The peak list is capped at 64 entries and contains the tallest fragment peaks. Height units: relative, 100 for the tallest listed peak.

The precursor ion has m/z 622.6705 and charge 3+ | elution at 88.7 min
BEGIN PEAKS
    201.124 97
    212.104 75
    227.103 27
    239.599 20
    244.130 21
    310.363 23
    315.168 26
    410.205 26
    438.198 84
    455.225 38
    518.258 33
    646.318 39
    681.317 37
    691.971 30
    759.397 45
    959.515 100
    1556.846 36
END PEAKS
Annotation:
* 518.26 = y(5)
* 646.32 = y(6)
* 759.40 = y(7)
* 959.52 = y(9)
* 244.13 = b(2)
* 455.23 = b(4)
* 681.32 = b(6)
* 315.17 = y(3)-H2O
* 438.20 = b(4)-NH3
* 201.12 = internal-LS
* 212.10 = internal-PN
* 227.10 = internal-PE
Peptide: [Carbamidomethyl]-VSPNPELLSLLQNAEGK (prob. 40%) or none of these (prob. 60%)
Neutral mass: 1864.990 Da

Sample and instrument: Organism of origin: Mus musculus. Conditions of this sample: material: soleus muscle fiber sarcoplasm, laser-microdissected; extract: tryptic digest. Digestion enzyme: trypsin. The spectra were recorded on Q Exactive.